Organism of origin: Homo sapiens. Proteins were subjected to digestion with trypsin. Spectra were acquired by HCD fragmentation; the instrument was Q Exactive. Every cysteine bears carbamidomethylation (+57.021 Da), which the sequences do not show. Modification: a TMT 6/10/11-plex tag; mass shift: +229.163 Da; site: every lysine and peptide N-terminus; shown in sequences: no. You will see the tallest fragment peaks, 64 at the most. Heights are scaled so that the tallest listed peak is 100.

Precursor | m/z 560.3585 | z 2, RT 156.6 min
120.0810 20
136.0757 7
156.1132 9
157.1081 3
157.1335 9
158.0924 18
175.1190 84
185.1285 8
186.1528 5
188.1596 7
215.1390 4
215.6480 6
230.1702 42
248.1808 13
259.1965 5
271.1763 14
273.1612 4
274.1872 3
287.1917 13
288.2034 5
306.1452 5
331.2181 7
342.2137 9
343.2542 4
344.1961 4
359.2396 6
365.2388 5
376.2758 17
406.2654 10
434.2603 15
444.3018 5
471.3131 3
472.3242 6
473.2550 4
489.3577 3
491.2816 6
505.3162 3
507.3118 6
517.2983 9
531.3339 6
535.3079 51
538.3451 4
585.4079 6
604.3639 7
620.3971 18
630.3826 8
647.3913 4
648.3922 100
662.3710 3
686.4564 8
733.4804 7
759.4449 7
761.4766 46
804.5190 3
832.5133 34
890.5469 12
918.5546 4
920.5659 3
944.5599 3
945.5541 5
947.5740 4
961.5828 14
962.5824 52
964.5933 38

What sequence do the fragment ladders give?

The precursor m/z of 560.3585 at charge 2+ translates to a neutral mass of 1118.702 Da.

y ladder, read from the C-terminal end, beginning with water plus a proton (19.018):
y1 175.1190: +156.1012 = R
y2 288.2034: +113.0844 = L/I
y3 359.2396: +71.0362 = A
y4 472.3242: +113.0846 = L/I
y5 585.4079: +113.0837 = L/I
y6 686.4564: +101.0485 = T
The gap from the last y ion to the whole peptide (MH+) is 433.25, which corresponds to a gap, perhaps F + G, after taking off the terminal +229.16

b ions in order from the N-terminus, measured from a proton (1.007):
b1 287.1917: +286.1844 = G with the terminal +229.16
b2 434.2603: +147.0686 = F
b3 535.3079: +101.0476 = T
b4 648.3922: +113.0843 = L/I
b5 761.4766: +113.0844 = L/I
b6 832.5133: +71.0367 = A
Delta (MH+ - H2O - last b): 269.19 = a gap, perhaps L/I + R

Match: GFTLIALR, calculated mass 1118.701 Da. The steps do not tell L from I, so the letters chosen there are not shown by the ladders.

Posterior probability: 0.99
Peaks accounted for:
120.08 imm F
157.11 y1-H2O
157.13 int IA-CO
158.09 y1-NH3
175.12 y1
185.13 int IA
215.14 int TL
230.17 whole tag
259.20 a1
271.18 y2-NH3
287.19 b1
288.20 y2
342.21 y3-NH3
359.24 y3
406.27 a2
434.26 b2
472.32 y4
507.31 a3
517.30 b3-H2O
535.31 b3
585.41 y5
620.40 a4
630.38 b4-H2O
648.39 b4
686.46 y6
733.48 a5
761.48 b5
804.52 a6
832.51 b6